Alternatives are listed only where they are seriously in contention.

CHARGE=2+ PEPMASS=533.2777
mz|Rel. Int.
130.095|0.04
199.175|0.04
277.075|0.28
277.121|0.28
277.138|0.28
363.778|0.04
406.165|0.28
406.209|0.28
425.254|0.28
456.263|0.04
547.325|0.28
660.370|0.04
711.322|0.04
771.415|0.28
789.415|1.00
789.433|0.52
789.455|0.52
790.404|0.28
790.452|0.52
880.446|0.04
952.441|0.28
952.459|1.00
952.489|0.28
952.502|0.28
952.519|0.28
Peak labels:
y7	789.43
y8 +M(diox)	952.46
b2 +IM(diox)	277.12
b3 +E	406.17
b7	790.40
y7-H2O	771.42
Likeliest peptide: IM(diox)EIASLEK, strong
PTMs: dioxidation on M2
Calculated monoisotopic mass: 1064.5424 Da
Precursor mass error: -1.4 ppm
Backbone bonds with an ion: 4 of 8
Measured neutral mass: 1064.541 Da
Stretches of unproven order: I4-L7, E8-K9

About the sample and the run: The sample originates from Lolium multiflorum. Conditions of this sample: material: root. Enzyme: trypsin. Acquired on TripleTOF 6600.